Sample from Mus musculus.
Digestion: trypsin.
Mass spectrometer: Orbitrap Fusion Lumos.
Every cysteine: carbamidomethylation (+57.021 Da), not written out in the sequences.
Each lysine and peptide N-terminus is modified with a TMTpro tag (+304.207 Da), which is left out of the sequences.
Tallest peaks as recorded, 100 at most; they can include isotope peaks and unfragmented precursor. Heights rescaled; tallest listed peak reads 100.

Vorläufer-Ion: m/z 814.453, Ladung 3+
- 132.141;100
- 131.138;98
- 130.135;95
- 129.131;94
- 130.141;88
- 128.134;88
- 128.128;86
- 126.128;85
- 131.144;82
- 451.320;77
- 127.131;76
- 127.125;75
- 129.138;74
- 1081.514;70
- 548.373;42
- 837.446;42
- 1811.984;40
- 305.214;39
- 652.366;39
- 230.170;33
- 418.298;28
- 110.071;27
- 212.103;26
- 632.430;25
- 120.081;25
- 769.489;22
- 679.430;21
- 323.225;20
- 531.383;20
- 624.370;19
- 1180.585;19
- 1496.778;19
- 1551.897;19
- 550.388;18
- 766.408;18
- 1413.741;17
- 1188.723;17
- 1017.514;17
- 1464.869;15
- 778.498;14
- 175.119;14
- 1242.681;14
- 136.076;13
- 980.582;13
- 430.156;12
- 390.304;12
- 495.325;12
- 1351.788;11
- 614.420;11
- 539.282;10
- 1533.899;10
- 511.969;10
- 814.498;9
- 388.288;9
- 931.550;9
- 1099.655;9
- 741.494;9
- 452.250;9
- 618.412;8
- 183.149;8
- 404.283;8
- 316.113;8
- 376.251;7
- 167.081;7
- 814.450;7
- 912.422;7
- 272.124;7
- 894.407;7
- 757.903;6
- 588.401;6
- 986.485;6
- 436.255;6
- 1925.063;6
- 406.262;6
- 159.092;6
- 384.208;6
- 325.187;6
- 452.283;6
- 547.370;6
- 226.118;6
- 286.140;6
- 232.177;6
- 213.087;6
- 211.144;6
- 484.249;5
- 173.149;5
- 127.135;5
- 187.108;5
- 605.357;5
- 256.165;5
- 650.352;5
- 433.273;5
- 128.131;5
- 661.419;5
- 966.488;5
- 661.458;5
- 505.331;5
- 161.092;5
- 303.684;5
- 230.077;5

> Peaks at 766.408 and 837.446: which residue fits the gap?
Gap: 71.038 | Match: alanine (A) | Residue mass: 71.037

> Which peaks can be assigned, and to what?
451.320 y1, 550.388 y2, 679.430 y3, 778.498 y4, 452.250 b1, 539.282 b2, 652.366 b3, 766.408 b4, 837.446 b5, 966.488 b6, 1081.514 b7, 1180.585 b8, 661.419 y3-H2O, 1017.514 b7-CH4SO, 624.370 a3, 814.450 precursor³⁺, 256.165 internal VVG, 272.124 internal VGD, 286.140 internal GDL, 316.113 internal AED, 430.156 internal NAED, 305.214 intact tag, 126.128 tag reporter, 127.125 tag reporter, 127.131 tag reporter, 127.135 tag reporter, 128.128 tag reporter, 128.131 tag reporter, 128.134 tag reporter, 129.131 tag reporter, 129.138 tag reporter, 130.135 tag reporter, 130.141 tag reporter, 131.138 tag reporter, 131.144 tag reporter, 132.141 tag reporter

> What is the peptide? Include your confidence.
M[Oxidation]SINAEDVVVGDLVEVK - firm, 99%

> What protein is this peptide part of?
Sodium/potassium-transporting ATPase subunit alpha-1 (Atp1a1, Q8VDN2), residues 178 to 194.

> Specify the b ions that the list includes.
b1, b2, b3, b4, b5, b6, b7 and b8.

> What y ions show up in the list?
y1, y2, y3 and y4.